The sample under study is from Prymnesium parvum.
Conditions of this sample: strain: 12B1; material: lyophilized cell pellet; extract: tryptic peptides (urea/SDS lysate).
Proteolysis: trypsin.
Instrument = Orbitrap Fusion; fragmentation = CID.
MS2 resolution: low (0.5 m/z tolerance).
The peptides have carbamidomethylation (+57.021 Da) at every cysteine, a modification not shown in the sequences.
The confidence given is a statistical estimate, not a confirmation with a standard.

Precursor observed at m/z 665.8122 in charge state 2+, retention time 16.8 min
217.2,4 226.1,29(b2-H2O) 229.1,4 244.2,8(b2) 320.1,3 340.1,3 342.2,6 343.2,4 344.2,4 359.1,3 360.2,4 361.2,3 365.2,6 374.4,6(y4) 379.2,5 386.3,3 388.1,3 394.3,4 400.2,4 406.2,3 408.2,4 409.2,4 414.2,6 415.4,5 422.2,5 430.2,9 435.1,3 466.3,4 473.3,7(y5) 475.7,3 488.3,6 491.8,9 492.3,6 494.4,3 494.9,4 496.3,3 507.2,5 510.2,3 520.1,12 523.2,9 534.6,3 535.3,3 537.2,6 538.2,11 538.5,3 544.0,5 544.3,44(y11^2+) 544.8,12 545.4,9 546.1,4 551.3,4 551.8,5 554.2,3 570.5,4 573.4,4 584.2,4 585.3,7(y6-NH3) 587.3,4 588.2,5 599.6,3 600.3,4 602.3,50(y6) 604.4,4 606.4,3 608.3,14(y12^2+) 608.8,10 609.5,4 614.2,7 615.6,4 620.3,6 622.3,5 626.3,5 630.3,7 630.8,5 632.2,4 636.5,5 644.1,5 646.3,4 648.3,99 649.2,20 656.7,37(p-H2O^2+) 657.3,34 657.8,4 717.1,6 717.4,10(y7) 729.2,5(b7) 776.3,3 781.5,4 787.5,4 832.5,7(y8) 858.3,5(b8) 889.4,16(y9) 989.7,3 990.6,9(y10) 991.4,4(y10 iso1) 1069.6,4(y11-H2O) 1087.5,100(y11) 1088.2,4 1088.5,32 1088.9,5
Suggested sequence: DKPTGDDEVGAAR (confident, 99%)
Mods: none
Elemental formula: C53H87N17O23
Matched intensity: 39%
Observed mass: 1329.610 Da
Stretches of unproven order: G10-R13